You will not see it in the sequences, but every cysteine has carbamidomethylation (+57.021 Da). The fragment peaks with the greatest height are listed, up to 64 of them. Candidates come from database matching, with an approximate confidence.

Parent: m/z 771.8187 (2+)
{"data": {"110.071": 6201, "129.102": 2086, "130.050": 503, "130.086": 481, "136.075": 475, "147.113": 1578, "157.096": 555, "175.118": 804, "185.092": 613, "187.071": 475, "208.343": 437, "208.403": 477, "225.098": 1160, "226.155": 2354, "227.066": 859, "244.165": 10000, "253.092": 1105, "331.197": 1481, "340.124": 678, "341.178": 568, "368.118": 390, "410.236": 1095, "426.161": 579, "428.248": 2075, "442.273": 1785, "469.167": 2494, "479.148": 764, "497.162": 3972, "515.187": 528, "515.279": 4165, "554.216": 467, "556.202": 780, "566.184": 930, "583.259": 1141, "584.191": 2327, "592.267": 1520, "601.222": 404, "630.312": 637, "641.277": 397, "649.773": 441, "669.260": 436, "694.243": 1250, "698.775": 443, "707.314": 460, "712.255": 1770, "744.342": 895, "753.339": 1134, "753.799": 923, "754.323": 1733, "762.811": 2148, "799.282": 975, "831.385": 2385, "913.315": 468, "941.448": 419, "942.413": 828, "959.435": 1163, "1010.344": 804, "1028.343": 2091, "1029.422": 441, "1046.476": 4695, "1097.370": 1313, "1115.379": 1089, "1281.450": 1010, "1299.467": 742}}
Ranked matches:
#1 [Acetyl]-SDDHSQSNDSPSPK (99%)
Formula: C60H91N19O29 | Precursor mass error: -0.1 ppm | Share of listed intensity explained: 86% | Bond coverage: 13 of 13 | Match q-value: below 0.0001 | Order not shown by the fragments: none
Marked peaks:
| m/z | ion |
|---|---|
| 110.071 | immonium H |
| 129.102 | y_1-H2O+ |
| 130.050 | b_1+ |
| 130.086 | y_1-NH3+ |
| 147.113 | y_1+ |
| 157.096 | int. SP-CO |
| 185.092 | int. SP |
| 225.098 | int. HS |
| 226.155 | y_2-H2O+ |
| 227.066 | b_2-H2O+ |
| 244.165 | y_2+ |
| 253.092 | int. DH |
| 331.197 | y_3+ |
| 340.124 | int. DHS |
| 368.118 | int. DDH |
| 410.236 | y_4-H2O+ |
| 428.248 | y_4+ |
| 469.167 | a_4+ |
| 479.148 | b_4-H2O+ |
| 497.162 | b_4+ |
| 515.279 | y_5+ |
| 566.184 | b_5-H2O+ |
| 583.259 | y_11-H2O++ |
| 584.191 | b_5+ |
| 592.267 | y_11++ |
| 630.312 | y_6+ |
| 641.277 | y_12-NH3++ |
| 649.773 | y_12++ |
| 694.243 | b_6-H2O+ |
| 698.775 | b_13++ |
| 712.255 | b_6+ |
| 744.342 | y_7+ |
| 762.811 | parent-H2O++ |
| 799.282 | b_7+ |
| 831.385 | y_8+ |
| 913.315 | b_8+ |
| 941.448 | y_9-H2O+ |
| 942.413 | y_9-NH3+ |
| 959.435 | y_9+ |
| 1010.344 | b_9-H2O+ |
| 1028.343 | b_9+ |
| 1046.476 | y_10+ |
| 1097.370 | b_10-H2O+ |
| 1115.379 | b_10+ |
| 1281.450 | b_12-H2O+ |
| 1299.467 | b_12+ |

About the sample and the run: The enzyme used for digestion was trypsin. Note that the data were acquired on Q Exactive with HCD fragmentation.